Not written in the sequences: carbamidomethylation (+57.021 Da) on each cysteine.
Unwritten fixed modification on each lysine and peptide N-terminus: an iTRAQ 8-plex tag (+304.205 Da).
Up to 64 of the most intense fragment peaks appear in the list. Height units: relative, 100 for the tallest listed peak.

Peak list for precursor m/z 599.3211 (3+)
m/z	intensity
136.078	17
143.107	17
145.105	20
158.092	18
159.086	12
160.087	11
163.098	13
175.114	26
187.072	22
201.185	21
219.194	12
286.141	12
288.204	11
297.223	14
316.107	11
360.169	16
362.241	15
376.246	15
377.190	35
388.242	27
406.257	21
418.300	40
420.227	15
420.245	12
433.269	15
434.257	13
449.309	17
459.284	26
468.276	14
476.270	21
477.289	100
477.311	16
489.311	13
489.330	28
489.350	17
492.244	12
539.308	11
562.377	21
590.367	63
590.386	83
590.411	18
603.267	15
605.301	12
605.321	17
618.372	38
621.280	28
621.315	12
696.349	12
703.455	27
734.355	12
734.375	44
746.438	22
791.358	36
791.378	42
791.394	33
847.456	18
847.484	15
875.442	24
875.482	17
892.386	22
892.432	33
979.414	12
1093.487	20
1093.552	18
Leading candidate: TALINSTGEEVAMR, probability 99%
PTMs: only the fixed ones | Calculated mass: 1794.9453 Da | Precursor error: -2.1 ppm | Explained intensity: 35% | Backbone bonds with an ion: 10 of 13 | Protein: Lamin A/C (LMNA, A0ABI7X8D9) | Location: 477-490 | Organism: Felis catus
Peaks accounted for: 158.092 y1-NH3, 360.169 y3-NH3, 377.190 y3, 406.257 b1, 449.309 a2, 459.284 b2-H2O, 476.270 y4, 477.289 b2, 562.377 a3, 590.386 b3, 605.301 y5, 703.455 b4, 734.355 y6, 791.378 y7, 892.432 y8, 1093.487 y10

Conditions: Sample organism: Felis catus. Conditions of this sample: time: 7 days post-infection. Digestion enzyme: trypsin. The peptides were measured on TripleTOF 5600.